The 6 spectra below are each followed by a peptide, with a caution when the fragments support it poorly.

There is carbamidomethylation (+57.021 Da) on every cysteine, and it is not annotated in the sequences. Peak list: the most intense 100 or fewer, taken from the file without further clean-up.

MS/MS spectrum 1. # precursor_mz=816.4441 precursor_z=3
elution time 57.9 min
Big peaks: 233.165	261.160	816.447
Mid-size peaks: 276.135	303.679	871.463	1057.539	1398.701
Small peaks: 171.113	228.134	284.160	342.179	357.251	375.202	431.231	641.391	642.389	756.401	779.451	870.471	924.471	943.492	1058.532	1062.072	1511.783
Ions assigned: 357.251 y3 +PLK; 779.451 y6 +FKM[Oxidation]; 1057.539 y8 +YD; 1398.701 y11 +NNI; 1511.783 y12 +I; 756.401 y12^2; 943.492 y15^2 +FQV; 261.160 b2 +IF; 431.231 b4-H2O; 233.165 a2; 228.134 int QV; 276.135 int FQ; 342.179 int INN; 375.202 int FQV
Assignment: IFTSIFQVINNIYDFKM[Oxidation]PLK
Confidence in the match: 90%
Competing matches: none

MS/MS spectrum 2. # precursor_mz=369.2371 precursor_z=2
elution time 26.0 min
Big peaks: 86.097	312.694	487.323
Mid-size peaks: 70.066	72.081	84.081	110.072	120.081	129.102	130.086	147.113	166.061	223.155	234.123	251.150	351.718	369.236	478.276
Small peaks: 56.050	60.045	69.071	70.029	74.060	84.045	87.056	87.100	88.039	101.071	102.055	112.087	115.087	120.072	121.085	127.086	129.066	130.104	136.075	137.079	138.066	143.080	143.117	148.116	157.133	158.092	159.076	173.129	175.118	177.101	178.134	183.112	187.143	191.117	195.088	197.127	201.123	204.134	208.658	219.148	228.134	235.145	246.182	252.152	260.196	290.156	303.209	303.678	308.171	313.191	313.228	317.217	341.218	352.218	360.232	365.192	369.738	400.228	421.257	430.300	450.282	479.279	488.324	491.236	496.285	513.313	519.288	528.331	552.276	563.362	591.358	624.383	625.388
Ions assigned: 147.113 y1 +K; 317.217 y3 +VA; 487.323 y5 +AV; 624.383 y6 +H; 312.694 y6^2; 251.150 b2 +LH; 421.257 b4 +AV; 591.358 b6 +VA; 129.102 y1-H2O; 130.086 y1-NH3; 201.123 y2-NH3; 223.155 a2; 563.362 a6; 360.232 precursor-H2O^2; 369.236 precursor^2; 308.171 int HAV; 341.218 int AVVA; 72.081 immonium V; 84.081 immonium K-NH3; 86.097 immonium L/I; 110.072 immonium H; 87.100 immonium L/I isotope; 130.104 y1-H2O isotope; 148.116 y1 isotope; 252.152 b2 isotope; 369.738 precursor^2 isotope; 488.324 y5 isotope; 625.388 y6 isotope
Assignment: LHAVVAK
Confidence in the match: 30%
Competing matches: HIVAGLK (confidence 30%)
The fragments do not clearly separate these candidates.

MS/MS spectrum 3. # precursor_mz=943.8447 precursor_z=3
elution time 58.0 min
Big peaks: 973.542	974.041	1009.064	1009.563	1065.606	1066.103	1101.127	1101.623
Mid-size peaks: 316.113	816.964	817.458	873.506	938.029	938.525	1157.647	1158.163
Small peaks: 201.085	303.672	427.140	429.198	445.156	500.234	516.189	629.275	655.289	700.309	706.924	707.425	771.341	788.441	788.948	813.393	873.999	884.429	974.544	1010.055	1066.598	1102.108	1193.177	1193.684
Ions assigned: 706.924 y13^2; 788.441 y14^2 +Y; 816.964 y15^2 +G; 873.506 y16^2 +I; 938.029 y17^2 +E; 973.542 y18^2 +A; 1009.064 y19^2 +A; 1065.606 y20^2 +L; 1101.127 y21^2 +A; 1157.647 y22^2 +L; 1193.177 y23^2 +A; 201.085 b2 +AE; 316.113 b3 +D; 445.156 b4 +E; 516.189 b5 +A; 629.275 b6 +L; 700.309 b7 +A; 813.393 b8 +L; 884.429 b9 +A; 427.140 b4-H2O; 429.198 int DEAL; 707.425 y13^2 isotope; 788.948 y14^2 isotope; 938.525 y17^2 isotope; 974.041 y18^2 isotope; 974.544 y18^2 2nd isotope; 1009.563 y19^2 isotope; 1066.103 y20^2 isotope; 1066.598 y20^2 2nd isotope; 1101.623 y21^2 isotope; 1193.684 y23^2 isotope
Assignment: AEDEALALAAEIGYPLVVRPSYVLGGR
Confidence in the match: 99%
Competing matches: none

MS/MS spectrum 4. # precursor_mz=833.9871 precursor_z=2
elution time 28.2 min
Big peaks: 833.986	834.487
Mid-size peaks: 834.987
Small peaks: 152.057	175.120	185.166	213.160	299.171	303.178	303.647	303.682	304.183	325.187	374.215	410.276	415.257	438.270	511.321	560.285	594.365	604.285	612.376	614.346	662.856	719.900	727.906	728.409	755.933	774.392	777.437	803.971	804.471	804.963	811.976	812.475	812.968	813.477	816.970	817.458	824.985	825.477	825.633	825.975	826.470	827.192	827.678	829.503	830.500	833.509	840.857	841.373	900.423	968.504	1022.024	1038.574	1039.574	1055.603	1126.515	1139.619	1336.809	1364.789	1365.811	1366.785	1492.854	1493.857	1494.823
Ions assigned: 175.120 y1 +R; 303.178 y2 +Q; 829.503 y6; 1055.603 y8 +PE; 614.346 y10^2 +AT; 727.906 y12^2 +LN; 777.437 y13^2 +V; 213.160 b2 +IV; 511.321 b5 +LNA; 612.376 b6 +T; 1364.789 b12; 1492.854 b13 +Q; 1038.574 y8-NH3; 1139.619 y9-NH3; 662.856 y11-NH3^2; 594.365 b6-H2O; 185.166 a2; 824.985 precursor-H2O^2; 825.477 precursor-NH3^2; 833.986 precursor^2; 299.171 int LNA; 304.183 y2 isotope; 728.409 y12^2 isotope; 825.975 precursor-NH3^2 isotope; 826.470 precursor-NH3^2 2nd isotope; 830.500 y6 isotope; 834.487 precursor^2 isotope; 834.987 precursor^2 2nd isotope; 1039.574 y8-NH3 isotope; 1493.857 b13 isotope
Assignment: IVLNATPEKRIEQR
Confidence in the match: 50%
Competing matches: LVLNATPEKRIEQR (confidence 50%)
Leucine and isoleucine cannot be told apart here.

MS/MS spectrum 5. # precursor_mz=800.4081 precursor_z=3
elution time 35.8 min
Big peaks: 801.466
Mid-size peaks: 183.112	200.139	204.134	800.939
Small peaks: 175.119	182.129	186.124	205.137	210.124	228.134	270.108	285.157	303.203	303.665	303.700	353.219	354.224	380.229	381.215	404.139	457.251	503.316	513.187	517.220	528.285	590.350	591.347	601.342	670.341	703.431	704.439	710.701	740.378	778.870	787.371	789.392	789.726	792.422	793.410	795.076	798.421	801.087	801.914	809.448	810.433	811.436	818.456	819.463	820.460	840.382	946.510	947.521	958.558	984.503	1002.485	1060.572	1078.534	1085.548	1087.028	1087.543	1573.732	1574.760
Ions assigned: 204.134 y2 +GK; 303.203 y3 +V; 503.316 y5 +SL; 590.350 y6 +S; 703.431 y7 +I; 818.456 y8 +D; 946.510 y9 +Q; 1060.572 y10 +N; 228.134 b2 +QV; 285.157 b3 +G; 186.124 y2-H2O; 210.124 b2-H2O; 380.229 b4-H2O; 381.215 b4-NH3; 809.448 b8-H2O; 810.433 b8-NH3; 1078.534 b11-H2O; 840.382 b16-NH3^2; 200.139 a2; 270.108 int PGD; 205.137 y2 isotope; 704.439 y7 isotope; 811.436 b8-NH3 isotope; 819.463 y8 isotope; 820.460 y8 2nd isotope; 947.521 y9 isotope
Assignment: QVGIAKTEPGDENNQDISSLVGK
Confidence in the match: 90%
Competing matches: none

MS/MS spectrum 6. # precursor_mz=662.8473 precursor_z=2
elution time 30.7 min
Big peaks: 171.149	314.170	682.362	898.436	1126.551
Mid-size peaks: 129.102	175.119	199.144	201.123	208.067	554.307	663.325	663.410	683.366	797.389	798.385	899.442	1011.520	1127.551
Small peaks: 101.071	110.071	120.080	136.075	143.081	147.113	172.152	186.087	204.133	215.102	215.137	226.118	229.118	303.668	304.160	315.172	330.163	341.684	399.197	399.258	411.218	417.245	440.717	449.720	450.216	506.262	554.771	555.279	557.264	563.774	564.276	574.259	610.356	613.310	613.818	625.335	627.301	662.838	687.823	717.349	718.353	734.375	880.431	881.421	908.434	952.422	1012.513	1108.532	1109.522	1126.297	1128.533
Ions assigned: 175.119 y1 +R; 304.160 y2 +E; 417.245 y3 +I; 554.307 y4 +H; 625.335 y5 +A; 682.362 y6 +G; 341.684 y6^2; 797.389 y7 +D; 399.197 y7^2; 898.436 y8 +T; 449.720 y8^2; 1011.520 y9 +L; 506.262 y9^2; 1126.551 y10 +D; 563.774 y10^2; 613.310 y11^2 +V; 199.144 b2 +VV; 314.170 b3 +D; 880.431 y8-H2O; 440.717 y8-H2O^2; 1108.532 y10-H2O; 554.771 y10-H2O^2; 171.149 a2; 201.123 int DL-CO; 215.102 int VD; 215.137 int LT; 229.118 int DL; 330.163 int DLT; 110.071 immonium H; 172.152 a2 isotope; 315.172 b3 isotope; 564.276 y10^2 isotope; 683.366 y6 isotope; 798.385 y7 isotope; 899.442 y8 isotope; 1127.551 y10 isotope
Assignment: VVDLTDGAHIER
Confidence in the match: 99%
Competing matches: none

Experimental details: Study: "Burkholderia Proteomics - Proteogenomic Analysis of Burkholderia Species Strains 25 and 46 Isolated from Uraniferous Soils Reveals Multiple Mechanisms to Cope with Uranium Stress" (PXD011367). The analysed material came from Burkholderia sp. H5.7(2011). Sample details: strain: SRS-46; genome: SAMN08567954; material: cells; treatment: uranyl nitrate; dose: 1000 µM uranium; time: 1 day; medium: 4 M medium with 0.04% yeast extract. The digestion used trypsin. The instrument in this experiment was Q Exactive.